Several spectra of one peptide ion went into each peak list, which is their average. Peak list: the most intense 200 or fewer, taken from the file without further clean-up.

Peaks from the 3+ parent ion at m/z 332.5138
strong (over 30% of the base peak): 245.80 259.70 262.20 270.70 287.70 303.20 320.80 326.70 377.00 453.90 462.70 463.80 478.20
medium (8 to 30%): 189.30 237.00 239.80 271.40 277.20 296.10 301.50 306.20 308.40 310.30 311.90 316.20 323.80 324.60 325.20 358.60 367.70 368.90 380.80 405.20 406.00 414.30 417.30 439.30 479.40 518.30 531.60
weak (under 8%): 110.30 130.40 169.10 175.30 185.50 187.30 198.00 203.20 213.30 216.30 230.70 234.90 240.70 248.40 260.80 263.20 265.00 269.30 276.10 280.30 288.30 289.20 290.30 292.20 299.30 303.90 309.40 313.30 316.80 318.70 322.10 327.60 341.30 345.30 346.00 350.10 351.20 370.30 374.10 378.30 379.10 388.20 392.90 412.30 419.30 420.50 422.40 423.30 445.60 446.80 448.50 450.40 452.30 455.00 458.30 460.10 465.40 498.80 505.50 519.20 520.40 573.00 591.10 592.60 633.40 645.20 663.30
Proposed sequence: APHVLTDSR
ID confidence: 99%
Could also be: -
PTMs: none | Intensity explained: 44% | Protein match: Probable acetyl-CoA acetyltransferase (yqeF, Q46939) | Protein positions: 121-129 | Protein's organism: Escherichia coli
Fragment annotation: y2 262.20, y3 377.00, y3++ 189.30, y4 478.20, y4++ 239.80, y5++ 296.10, y7++ 414.30, y8++ 462.70, b2 169.10, b3 306.20, b4 405.20, b5 518.30, b5++ 259.70, b6++ 310.30, b7++ 367.70, precursor-H2O+++ 326.70, y4 13C 479.40, b5 13C 519.20

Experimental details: The biological source of the sample is Escherichia coli. Method used for fragmentation: CID. Fragments were measured at unit resolution, so match them within 0.5 m/z.